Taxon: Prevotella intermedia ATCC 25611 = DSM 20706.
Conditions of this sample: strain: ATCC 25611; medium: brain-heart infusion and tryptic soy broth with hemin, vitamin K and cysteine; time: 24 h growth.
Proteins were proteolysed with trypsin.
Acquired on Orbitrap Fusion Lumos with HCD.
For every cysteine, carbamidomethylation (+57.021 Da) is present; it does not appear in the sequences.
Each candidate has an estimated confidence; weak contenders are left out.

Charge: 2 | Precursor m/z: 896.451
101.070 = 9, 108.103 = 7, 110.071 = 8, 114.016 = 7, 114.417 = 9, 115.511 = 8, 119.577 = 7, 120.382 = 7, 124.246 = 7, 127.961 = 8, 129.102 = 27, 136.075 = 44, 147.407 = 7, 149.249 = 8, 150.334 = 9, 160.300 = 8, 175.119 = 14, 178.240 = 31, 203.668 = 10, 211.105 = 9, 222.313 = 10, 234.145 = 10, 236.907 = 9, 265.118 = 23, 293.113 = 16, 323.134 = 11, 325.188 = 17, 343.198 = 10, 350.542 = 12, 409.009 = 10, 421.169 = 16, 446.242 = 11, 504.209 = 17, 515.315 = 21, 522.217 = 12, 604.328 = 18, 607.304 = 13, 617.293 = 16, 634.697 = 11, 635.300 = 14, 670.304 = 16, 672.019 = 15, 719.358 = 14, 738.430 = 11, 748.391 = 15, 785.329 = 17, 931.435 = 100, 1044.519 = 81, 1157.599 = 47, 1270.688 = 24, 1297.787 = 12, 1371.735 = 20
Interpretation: YEQTLILPDDVDKDK
Match confidence: confident, 99%
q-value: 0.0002 | Residues whose order the peaks leave open: Y1-E2, P8-D9, V11-K15
Peak assignments:
101.070 = 9 = Q immonium, 108.103 = 7 = ?, 110.071 = 8 = ?, 114.016 = 7 = ?, 114.417 = 9 = ?, 115.511 = 8 = ?, 119.577 = 7 = ?, 120.382 = 7 = ?, 124.246 = 7 = ?, 127.961 = 8 = ?, 129.102 = 27 = y1-H2O+, 136.075 = 44 = Y immonium, 147.407 = 7 = ?, 149.249 = 8 = ?, 150.334 = 9 = ?, 160.300 = 8 = ?, 175.119 = 14 = ?, 178.240 = 31 = ?, 203.668 = 10 = ?, 211.105 = 9 = ?, 222.313 = 10 = ?, 234.145 = 10 = ?, 236.907 = 9 = ?, 265.118 = 23 = a2+, 293.113 = 16 = b2+, 323.134 = 11 = ?, 325.188 = 17 = QTL-H2O internal, 343.198 = 10 = QTL internal, 350.542 = 12 = ?, 409.009 = 10 = ?, 421.169 = 16 = b3+, 446.242 = 11 = ?, 504.209 = 17 = b4-H2O+, 515.315 = 21 = ?, 522.217 = 12 = b4+, 604.328 = 18 = y5+, 607.304 = 13 = a5+, 617.293 = 16 = b5-H2O+, 634.697 = 11 = ?, 635.300 = 14 = b5+, 670.304 = 16 = PDDVDK internal, 672.019 = 15 = ?, 719.358 = 14 = y6+, 738.430 = 11 = ?, 748.391 = 15 = b6+, 785.329 = 17 = ?, 931.435 = 100 = y8+, 1044.519 = 81 = y9+, 1157.599 = 47 = y10+, 1270.688 = 24 = y11+, 1297.787 = 12 = ?, 1371.735 = 20 = y12+